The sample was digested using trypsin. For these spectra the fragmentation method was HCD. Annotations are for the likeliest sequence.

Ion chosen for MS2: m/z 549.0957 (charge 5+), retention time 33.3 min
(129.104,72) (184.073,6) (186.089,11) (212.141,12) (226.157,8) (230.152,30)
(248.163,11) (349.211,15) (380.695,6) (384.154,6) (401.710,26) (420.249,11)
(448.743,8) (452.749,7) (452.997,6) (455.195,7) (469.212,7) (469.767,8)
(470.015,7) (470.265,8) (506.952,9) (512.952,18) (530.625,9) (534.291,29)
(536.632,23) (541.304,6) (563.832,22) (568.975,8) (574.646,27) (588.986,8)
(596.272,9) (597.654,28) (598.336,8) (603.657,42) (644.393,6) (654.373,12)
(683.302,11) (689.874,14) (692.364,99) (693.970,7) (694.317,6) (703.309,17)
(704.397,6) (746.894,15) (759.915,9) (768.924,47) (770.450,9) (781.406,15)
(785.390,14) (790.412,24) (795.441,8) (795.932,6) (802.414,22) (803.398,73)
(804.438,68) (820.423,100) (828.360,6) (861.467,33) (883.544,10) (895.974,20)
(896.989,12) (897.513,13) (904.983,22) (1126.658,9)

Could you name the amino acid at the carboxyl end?
Lysine, symbol K.

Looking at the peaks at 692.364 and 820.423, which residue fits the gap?
A difference of 128.059 is observed; it matches glutamine (Q), residue mass 128.059.

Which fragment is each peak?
[(129.104, "y1-H2O"), (186.089, "AN internal"), (212.141, "b2-H2O"), (226.157, "KP internal"), (230.152, "b2"), (248.163, "y2"), (349.211, "y3"), (401.710, "y8-H2O++"), (420.249, "y4"), (512.952, "b14+++"), (534.291, "y5"), (536.632, "b15+++"), (541.304, "PKSDI internal"), (563.832, "b10++"), (574.646, "b16+++"), (596.272, "PPSEAN internal"), (603.657, "b17+++"), (692.364, "y7"), (704.397, "b13++"), (759.915, "b14-H2O++"), (768.924, "b14++"), (770.450, "b7"), (795.441, "b15-H2O++"), (795.932, "b15-NH3++"), (802.414, "y8-H2O"), (803.398, "y8-NH3"), (804.438, "b15++"), (820.423, "y8"), (861.467, "b16++"), (895.974, "b17-H2O++"), (904.983, "b17++"), (1126.658, "b10")]

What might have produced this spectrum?
TKPKSDILKDPPSEANSIQSANATTK 0.99